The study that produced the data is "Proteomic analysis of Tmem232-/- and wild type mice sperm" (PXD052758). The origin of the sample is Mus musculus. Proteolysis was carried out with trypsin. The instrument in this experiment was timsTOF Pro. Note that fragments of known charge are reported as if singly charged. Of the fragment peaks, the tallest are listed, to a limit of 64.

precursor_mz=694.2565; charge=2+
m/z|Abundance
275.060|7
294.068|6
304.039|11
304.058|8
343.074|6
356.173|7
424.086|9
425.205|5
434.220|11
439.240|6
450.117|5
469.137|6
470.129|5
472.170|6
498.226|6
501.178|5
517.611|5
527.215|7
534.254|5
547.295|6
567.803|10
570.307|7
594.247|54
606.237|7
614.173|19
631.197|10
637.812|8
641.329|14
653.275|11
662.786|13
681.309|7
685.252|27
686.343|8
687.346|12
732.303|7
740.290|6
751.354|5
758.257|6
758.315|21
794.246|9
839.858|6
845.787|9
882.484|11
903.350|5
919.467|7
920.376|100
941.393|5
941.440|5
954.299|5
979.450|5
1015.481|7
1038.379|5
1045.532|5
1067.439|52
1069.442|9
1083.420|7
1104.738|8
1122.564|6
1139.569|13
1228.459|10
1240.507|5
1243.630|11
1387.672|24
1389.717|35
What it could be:
1. C(+57.02)C(+57.02)FYYC(+57.02)QMR [high, 99%]
PTMs: carbamidomethylation on C1, carbamidomethylation on C2 and carbamidomethylation on C6; Intensity explained: 36%; Backbone bonds with an ion: 5 of 8; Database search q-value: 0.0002; Protein match: WAP four-disulfide core domain protein 15A (Wfdc15a, Q8BH89); Protein's organism: Mus musculus; Observed mass: 1386.498 Da; Residues the ladder does not order: Q7-R9
Peak identities:
y3+ 434.22
y4+ 594.25
y6+ 920.38
y7+ 1067.44
b4+ 631.20
b6+ 954.30
y5-NH3+ 740.29
y6-NH3+ 903.35
precursor-H2O++ 685.25